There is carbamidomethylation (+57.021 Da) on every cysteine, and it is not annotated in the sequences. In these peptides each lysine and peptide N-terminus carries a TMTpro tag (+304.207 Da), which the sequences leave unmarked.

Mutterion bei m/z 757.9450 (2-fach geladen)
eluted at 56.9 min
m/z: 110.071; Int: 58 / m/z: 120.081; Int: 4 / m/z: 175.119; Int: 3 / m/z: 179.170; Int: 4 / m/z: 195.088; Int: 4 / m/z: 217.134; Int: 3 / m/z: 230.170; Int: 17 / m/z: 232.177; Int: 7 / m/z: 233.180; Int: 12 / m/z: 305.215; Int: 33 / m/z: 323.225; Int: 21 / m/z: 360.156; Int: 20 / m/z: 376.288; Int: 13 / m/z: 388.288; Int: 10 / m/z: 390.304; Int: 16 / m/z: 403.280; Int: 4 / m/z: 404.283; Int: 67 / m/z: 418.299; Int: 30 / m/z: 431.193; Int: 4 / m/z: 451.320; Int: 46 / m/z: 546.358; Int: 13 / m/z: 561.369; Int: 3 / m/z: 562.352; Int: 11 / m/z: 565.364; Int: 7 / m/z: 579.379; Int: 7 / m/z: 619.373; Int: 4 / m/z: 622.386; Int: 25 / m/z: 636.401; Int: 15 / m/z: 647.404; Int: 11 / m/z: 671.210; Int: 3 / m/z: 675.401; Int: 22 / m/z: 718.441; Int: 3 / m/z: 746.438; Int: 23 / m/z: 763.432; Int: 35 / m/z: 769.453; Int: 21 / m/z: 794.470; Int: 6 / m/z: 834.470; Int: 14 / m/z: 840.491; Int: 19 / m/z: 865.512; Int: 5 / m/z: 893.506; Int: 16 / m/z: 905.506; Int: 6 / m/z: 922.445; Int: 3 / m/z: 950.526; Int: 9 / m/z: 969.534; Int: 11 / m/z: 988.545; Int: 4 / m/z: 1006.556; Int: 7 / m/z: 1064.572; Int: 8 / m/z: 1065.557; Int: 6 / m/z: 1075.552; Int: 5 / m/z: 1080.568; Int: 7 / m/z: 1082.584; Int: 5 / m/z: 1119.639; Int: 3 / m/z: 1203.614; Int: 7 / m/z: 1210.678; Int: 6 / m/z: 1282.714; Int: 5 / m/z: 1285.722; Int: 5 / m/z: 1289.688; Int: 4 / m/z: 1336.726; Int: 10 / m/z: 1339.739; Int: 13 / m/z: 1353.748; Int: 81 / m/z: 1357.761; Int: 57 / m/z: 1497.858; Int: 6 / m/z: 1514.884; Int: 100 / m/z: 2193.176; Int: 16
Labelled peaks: 451.320 (y1 +K) | 565.364 (y2 +N) | 622.386 (y3 +G) | 769.453 (y4 +F) | 840.491 (y5 +A) | 969.534 (y6 +E) | 418.299 (b1 +I) | 546.358 (b2 +Q) | 675.401 (b3 +E) | 746.438 (b4 +A) | 893.506 (b5 +F) | 950.526 (b6 +G) | 1064.572 (b7 +N) | 1080.568 (y7-NH3) | 390.304 (a1) | 647.404 (a3) | 718.441 (a4) | 865.512 (a5) | 1514.884 (p) | 120.081 (immonium F) | 305.215 (tag ion)
Peptide matches: {"IQEAFGNK": "99%"}
PTMs: only the fixed ones; Backbone bonds with an ion: 7 of 7; Neutral mass: 1513.875 Da

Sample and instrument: The sample was taken from Rattus norvegicus. Experimental condition: material: hippocampus; time: aged (70 weeks old at start); tmt mix: ethanol gavage and water gavage rats; fraction: 9. Proteolytic enzyme: trypsin. Analysis was carried out on Q Exactive HF.